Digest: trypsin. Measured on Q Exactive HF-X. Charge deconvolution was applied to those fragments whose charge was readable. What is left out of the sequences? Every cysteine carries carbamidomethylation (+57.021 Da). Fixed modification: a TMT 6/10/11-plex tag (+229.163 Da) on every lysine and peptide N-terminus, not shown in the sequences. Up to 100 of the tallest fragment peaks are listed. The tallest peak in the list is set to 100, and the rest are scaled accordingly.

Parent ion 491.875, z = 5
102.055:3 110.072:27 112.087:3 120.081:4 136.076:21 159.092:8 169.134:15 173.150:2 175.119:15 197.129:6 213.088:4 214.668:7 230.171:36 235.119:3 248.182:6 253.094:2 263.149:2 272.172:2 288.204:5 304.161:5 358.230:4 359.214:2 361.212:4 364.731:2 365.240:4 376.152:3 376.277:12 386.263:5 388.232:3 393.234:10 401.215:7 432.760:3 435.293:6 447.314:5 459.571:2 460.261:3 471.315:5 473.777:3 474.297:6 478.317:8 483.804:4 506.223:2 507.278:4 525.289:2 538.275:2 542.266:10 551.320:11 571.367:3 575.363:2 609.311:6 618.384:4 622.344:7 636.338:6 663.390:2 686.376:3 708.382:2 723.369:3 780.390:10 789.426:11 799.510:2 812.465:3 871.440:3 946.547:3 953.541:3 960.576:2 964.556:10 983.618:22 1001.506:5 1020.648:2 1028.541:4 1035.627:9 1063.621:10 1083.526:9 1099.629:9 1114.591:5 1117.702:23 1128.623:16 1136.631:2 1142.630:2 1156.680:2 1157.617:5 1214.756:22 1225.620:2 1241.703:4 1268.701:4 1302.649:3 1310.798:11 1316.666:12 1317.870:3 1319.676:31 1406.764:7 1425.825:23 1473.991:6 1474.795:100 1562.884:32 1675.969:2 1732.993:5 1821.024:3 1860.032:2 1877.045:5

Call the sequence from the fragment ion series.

The precursor's neutral mass is 2454.339 Da, given m/z 491.875 and charge 5+.

y series | from C-terminus | start H2O + H+ (19.018):
y1 175.119: +156.101 = R
y 953.541: +778.422 = residues not identified by this step
y 1310.798: +357.257 = K(+229.16)
y 1425.825: +115.027 = D
y 1562.884: +137.059 = H
y 1675.969: +113.085 = L/I
y 1732.993: +57.024 = G
y 1877.045: +144.052 = a gap that could be G + S
Intact peptide (MH+) less the final y ion: 578.30 = a gap that could be W + Y, after taking off the terminal +229.16

Reading the b ions from the N-terminus, with a proton (1.007) as the start:
b1 393.234: +392.227 = Y with the terminal +229.16
b3 636.338: +243.104 = a gap that could be D + Q, or E + N, or G + W
b4 723.369: +87.031 = S
b5 780.390: +57.021 = G

Given the precursor mass, the b ion at 393.234 and the y ion at 1877.045 break bonds that are 186.07 apart: W
Given the precursor mass, the b ion at 636.338 and the y ion at 1877.045 break bonds that are 57.03 apart: G

What the steps support is YWGSGLHDK[gap 778.422]R; they leave the rest open. L stands for leucine or isoleucine, which have the same mass.

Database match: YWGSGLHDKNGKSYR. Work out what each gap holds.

Gap 778.422 -> NGK[+229.1629]SY (778.418)
Whole peptide: calculated 2454.338 Da, measured 2454.339.

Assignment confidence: 99%
Peaks accounted for: 230.171 (tag ion), 1562.884 (y9), 110.072 (H immonium), 1425.825 (y8), 136.076 (Y immonium), 175.119 (y1), 1310.798 (y7), 551.320 (a2), 780.390 (b5), 393.234 (b1), 159.092 (W immonium), 636.338 (b3), 1732.993 (y11), 1877.045 (y13), 365.240 (a1), 723.369 (b4), 953.541 (y6), 112.087 (R-NH3 immonium), 1675.969 (y10), 1860.032 (y13-NH3)